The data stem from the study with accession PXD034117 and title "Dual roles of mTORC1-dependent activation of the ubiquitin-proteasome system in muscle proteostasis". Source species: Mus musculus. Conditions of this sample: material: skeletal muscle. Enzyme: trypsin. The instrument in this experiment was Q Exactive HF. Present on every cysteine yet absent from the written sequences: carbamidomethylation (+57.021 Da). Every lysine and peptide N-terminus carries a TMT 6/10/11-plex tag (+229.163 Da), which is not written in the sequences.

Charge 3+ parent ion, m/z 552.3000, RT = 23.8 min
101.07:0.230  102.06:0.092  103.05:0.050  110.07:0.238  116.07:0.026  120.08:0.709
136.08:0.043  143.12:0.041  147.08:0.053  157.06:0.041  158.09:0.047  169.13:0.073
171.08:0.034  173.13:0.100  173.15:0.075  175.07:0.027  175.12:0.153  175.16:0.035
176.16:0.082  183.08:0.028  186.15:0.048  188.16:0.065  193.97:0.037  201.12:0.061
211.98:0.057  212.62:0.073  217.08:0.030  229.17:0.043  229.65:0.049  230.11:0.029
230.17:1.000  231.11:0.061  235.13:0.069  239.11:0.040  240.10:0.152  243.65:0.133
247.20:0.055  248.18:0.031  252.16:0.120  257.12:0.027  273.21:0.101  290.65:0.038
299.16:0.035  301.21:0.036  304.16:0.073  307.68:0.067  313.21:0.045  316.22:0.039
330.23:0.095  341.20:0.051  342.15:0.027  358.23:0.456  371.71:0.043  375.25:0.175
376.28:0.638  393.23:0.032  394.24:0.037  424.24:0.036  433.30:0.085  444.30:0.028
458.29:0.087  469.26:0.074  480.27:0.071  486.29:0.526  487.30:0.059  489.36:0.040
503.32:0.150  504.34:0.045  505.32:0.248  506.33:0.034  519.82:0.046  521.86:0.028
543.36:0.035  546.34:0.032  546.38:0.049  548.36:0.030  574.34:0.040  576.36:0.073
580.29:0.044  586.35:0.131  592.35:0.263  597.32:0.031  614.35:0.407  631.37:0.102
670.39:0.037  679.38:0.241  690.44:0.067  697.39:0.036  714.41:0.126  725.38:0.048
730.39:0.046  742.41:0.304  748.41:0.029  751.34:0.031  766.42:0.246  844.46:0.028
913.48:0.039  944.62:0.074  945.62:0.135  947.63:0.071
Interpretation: QQQQFSSSEK (firm)
Molecular formula: C65[13C]8H117N17[15N]2O24; Theoretical neutral mass: 1653.8728 Da; Precursor mass error: +3.2 ppm; Share of listed intensity explained: 58%; Cleavages seen: 9 of 9; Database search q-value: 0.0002; From protein: Trimeric intracellular cation channel type B (Tmem38b, Q9DAV9); Residues: 249-258; Neutral mass: 1653.878 Da; Order not fixed by the main ion series: none
Explained peaks: 101.07 imm. Q | 102.06 imm. E | 120.08 imm. F | 147.08 int SS-CO | 157.06 int SS-H2O | 175.07 int SS | 217.08 int SE | 230.17 intact tag | 257.12 int QQ | 330.23 a1 | 358.23 b1 | 376.28 y1 | 458.29 a2 | 469.26 b2-NH3 | 486.29 b2 | 505.32 y2 | 574.34 y3-H2O | 586.35 a3 | 592.35 y3 | 597.32 b3-NH3 | 614.35 b3 | 679.38 y4 | 714.41 a4 | 725.38 b4-NH3 | 742.41 b4 | 748.41 y5-H2O | 766.42 y5 | 913.48 y6